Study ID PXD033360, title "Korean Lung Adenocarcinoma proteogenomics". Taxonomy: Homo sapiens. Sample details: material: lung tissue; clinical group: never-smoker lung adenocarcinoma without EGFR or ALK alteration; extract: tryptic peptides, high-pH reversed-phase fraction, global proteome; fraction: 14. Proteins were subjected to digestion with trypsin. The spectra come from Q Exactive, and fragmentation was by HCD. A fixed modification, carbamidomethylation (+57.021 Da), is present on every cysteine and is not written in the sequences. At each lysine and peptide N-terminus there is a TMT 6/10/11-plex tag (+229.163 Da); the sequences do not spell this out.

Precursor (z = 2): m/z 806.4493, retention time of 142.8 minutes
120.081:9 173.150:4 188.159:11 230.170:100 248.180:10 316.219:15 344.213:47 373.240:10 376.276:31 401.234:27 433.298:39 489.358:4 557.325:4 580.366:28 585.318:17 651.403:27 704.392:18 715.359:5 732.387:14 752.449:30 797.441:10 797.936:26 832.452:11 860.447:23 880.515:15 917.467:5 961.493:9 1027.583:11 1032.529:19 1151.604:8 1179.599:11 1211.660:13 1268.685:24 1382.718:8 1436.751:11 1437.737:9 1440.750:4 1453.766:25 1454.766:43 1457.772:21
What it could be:
* NGPSFQTAFGK	0.99
Modified residues: only the fixed ones; Chemical formula: C68[13C]8H116N16[15N]2O20; Theoretical neutral mass: 1610.8822 Da; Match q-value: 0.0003; From protein: Intermembrane lipid transfer protein VPS13C (VPS13C, Q709C8); Residues whose order the peaks leave open: P3-S4
Peaks accounted for: imm F (120.081) | tag ion (230.170) | a1 (316.219) | b1 (344.213) | a2 (373.240) | y1 (376.276) | b2 (401.234) | y2 (433.298) | a4 (557.325) | y3 (580.366) | b4 (585.318) | y4 (651.403) | a5 (704.392) | b5-17 (715.359) | b5 (732.387) | y5 (752.449) | p-18^2 (797.441) | p-17^2 (797.936) | a6 (832.452) | b6 (860.447) | y6 (880.515) | b7 (961.493) | y7 (1027.583) | b8 (1032.529) | a9 (1151.604) | b9 (1179.599) | y9 (1211.660) | y10 (1268.685)